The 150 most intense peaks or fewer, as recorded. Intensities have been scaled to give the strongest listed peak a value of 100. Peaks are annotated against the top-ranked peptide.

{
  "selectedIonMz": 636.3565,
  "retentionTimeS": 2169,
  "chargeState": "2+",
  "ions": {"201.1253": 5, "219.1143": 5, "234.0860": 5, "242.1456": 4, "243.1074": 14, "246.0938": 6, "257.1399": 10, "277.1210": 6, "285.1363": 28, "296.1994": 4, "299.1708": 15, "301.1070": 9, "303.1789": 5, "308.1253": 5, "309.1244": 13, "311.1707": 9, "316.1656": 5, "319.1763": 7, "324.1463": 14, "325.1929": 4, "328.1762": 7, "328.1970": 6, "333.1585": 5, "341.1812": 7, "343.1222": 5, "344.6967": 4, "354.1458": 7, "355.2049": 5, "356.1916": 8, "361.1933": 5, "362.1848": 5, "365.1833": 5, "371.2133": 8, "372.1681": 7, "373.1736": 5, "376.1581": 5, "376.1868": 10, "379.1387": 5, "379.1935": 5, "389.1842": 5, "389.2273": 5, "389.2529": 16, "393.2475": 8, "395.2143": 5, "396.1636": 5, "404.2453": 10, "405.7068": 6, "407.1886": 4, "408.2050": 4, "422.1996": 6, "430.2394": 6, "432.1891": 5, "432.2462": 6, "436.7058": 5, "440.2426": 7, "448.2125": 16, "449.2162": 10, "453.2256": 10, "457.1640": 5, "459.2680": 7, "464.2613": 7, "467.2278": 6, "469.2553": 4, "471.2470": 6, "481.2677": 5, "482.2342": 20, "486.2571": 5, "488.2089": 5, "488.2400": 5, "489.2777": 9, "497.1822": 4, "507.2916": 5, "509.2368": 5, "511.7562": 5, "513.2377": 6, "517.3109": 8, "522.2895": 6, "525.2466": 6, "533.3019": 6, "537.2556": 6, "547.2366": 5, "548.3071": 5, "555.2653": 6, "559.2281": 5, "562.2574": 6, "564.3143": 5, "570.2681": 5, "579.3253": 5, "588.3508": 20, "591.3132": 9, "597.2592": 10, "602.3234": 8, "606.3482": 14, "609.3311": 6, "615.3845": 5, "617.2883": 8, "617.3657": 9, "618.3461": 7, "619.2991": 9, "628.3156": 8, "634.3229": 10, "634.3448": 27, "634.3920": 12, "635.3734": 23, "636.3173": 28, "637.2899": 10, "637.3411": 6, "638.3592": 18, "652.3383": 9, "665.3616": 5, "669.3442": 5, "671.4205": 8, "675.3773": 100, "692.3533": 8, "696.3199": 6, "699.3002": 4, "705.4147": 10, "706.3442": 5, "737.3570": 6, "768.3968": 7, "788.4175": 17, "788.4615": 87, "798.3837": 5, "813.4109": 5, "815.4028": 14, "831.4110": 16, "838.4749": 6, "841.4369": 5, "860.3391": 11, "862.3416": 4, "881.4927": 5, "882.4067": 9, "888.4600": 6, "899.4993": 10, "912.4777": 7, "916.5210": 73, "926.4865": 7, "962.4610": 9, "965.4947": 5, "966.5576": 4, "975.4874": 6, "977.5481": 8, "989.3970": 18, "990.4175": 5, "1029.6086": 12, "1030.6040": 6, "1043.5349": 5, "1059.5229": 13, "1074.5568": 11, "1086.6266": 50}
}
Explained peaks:
243.11	b3+
299.17	internal QGL
328.20	a4+
356.19	b4+
389.25	y3+
467.23	b5-NH3+
517.31	y4+
579.33	b6-H2O+
588.35	y5+
675.38	y6+
788.46	y7+
899.50	y8-NH3+
916.52	y8+
1029.61	y9+
1030.60	y9+ 13C
1086.63	y10+
Assignment: GQGLQISAQLTR
Confidence in the match: high, 99%
PTMs: none
Elemental formula: C53H94N18O18
Calculated mass: 1270.6993 Da
Precursor error: -0.7 ppm
Cleavages seen: 8 of 11
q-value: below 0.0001
Order not fixed by the main ion series: G1-Q2, L10-R12

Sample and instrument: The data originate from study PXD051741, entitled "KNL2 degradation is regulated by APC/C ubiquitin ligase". The sample was prepared from Arabidopsis thaliana. Sample conditions: extract: IgG bead affinity purification, in-gel tryptic digest. Protein digestion was performed with trypsin. The peptides were measured on maXis.